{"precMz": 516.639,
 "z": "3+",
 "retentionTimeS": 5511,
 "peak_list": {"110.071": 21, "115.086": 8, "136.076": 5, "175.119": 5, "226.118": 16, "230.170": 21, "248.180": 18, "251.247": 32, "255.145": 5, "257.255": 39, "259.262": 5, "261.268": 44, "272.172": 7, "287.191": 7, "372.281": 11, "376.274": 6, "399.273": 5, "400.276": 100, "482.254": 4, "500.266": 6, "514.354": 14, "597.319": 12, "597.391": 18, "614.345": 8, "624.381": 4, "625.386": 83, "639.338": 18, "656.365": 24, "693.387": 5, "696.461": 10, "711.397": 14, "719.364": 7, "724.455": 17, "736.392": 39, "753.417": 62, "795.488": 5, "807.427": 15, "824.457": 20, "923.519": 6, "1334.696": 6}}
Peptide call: (tmt)-GLPQVAPPMRPR, probability 0.99
PTMs: a TMT 6/10/11-plex tag on the N-terminus | Chemical formula: C66[13C]4H119N20[15N]O16S | Calculated monoisotopic mass: 1546.8969 Da | Intensity explained: 65% | Protein match: Collagen, type VI, alpha (MGAL_10B022863, A0A8B6H779) | Organism: Mytilus galloprovincialis | Measured neutral mass: 1546.895 Da | Residues the ladder does not order: P3-Q4, P8-R10
Ions assigned:
y1 175.12
internal PQ 226.12
whole tag 230.17
y2-NH3 255.15
y2 272.17
b1 287.19
a2 372.28
b2 400.28
internal PPMR 482.25
a4 597.39
b4 625.39
y5-NH3 639.34
y5 656.37
a5 696.46
b5 724.46
y6-NH3 736.39
y6 753.42
b6 795.49
y7-NH3 807.43
y7 824.46
y8 923.52

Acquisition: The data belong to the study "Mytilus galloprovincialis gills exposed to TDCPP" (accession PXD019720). The sample was prepared from Mytilus galloprovincialis. Gill proteins extracted in urea/thiourea/CHAPS, pooled (4 gills), acetone-precipitated, reduced, alkylated, trypsin-digested, TMT6plex-labelled, high-pH reversed-phase fractionated (8 fractions); nanoLC-MS/MS on an LTQ Orbitrap Elite. Conditions of this sample: run type: fraction series; material: gills; mixed conditions: control, solvent control (acetone) and TDCPP 10 µg/L at 7 and 28 days; extract: high pH reversed-phase peptide fraction; fraction: fraction 8. The digestion used trypsin. Acquisition instrument: LTQ Orbitrap Elite.